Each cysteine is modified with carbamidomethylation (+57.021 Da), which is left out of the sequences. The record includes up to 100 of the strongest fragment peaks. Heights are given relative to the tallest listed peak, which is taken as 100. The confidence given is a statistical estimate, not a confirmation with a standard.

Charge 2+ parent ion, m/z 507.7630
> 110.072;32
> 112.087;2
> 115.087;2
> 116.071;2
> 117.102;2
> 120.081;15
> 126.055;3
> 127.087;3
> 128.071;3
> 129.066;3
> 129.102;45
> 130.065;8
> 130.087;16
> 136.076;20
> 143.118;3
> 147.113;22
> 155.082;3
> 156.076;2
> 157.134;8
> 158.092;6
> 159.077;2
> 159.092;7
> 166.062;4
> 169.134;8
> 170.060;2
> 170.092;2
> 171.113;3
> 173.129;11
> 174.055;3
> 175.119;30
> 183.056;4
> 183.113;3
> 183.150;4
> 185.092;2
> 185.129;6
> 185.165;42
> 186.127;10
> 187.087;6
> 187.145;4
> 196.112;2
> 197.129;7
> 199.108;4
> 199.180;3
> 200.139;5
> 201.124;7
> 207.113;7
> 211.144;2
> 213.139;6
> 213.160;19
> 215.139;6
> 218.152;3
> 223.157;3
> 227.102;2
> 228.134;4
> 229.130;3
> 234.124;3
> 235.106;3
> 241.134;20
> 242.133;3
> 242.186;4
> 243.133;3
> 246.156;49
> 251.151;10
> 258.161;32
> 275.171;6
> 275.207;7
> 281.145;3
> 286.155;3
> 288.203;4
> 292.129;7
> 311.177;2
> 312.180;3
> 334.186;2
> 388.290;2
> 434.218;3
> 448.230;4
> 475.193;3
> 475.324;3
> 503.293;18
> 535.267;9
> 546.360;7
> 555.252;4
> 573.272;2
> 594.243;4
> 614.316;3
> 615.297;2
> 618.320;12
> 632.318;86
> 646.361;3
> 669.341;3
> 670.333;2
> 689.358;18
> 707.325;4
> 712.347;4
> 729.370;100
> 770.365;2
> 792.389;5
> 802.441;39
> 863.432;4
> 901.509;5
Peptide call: WVPPSCLR
Confidence in the match: 0.99
Molecular formula: C46H71N13O11S
Calculated monoisotopic mass: 1013.5117 Da
Share of listed intensity explained: 30%
Source protein: Eukaryotic translation initiation factor 4 gamma 2 (SFRICE_015756, A0A2H1WB92)
Location: 56-63
Neutral mass: 1013.511 Da
Stretches of unproven order: W1-V2
What each peak is: 112.087: immonium R-NH3, 158.092: y1-NH3, 159.092: immonium W, 175.119: y1, 258.161: a2, 286.155: b2, 288.203: y2, 448.230: y3, 535.267: y4, 615.297: y5-NH3, 632.318: y5, 712.347: y6-NH3, 729.370: y6

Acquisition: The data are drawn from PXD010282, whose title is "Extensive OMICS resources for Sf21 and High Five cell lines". The study's record names Spodoptera frugiperda and Trichoplusia ni. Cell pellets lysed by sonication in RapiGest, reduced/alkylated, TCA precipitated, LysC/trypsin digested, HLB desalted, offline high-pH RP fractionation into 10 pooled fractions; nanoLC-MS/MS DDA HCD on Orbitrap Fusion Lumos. The sample: strain: Sf21; material: cells; extract: tryptic peptides, high pH reversed-phase prefractionated; method: MaxQuant Andromeda peak list, HCD FTMS. The digesting enzyme was trypsin. Fragment peaks have been charge-reduced to 1+ wherever their charge could be determined.